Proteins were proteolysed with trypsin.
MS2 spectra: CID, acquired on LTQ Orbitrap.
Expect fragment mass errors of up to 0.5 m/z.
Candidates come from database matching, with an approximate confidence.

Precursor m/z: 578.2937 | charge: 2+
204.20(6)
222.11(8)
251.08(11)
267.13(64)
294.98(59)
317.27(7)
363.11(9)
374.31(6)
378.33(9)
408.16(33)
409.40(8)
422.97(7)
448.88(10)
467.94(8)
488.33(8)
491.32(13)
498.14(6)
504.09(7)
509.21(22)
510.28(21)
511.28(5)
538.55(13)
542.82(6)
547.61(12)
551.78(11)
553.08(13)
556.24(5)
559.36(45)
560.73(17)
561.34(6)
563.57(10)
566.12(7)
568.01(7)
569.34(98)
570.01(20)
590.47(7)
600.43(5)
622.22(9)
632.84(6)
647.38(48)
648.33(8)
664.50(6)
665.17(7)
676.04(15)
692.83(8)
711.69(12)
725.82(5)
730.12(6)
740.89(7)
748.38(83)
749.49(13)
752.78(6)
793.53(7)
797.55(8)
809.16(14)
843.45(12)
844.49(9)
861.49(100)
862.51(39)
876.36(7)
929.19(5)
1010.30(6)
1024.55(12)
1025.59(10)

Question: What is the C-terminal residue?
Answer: It is lysine (K).

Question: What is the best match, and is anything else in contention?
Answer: MYLTGVQTDK (prob. 0.99)

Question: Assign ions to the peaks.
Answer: 267.13 [a2], 294.98 [b2], 363.11 [y3], 408.16 [b3], 491.32 [y4 or b4-H2O], 509.21 [b4], 569.34 [precursor-H2O++], 590.47 [y5], 647.38 [y6], 748.38 [y7], 749.49 [y7 iso1], 793.53 [b7], 843.45 [y8-H2O], 861.49 [y8], 862.51 [y8 iso1], 876.36 [b8-H2O], 1024.55 [y9], 1025.59 [y9 iso1]

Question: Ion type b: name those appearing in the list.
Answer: b2, b3, b4 and b7.

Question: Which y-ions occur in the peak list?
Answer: y3, y5, y6, y7, y8 and y9.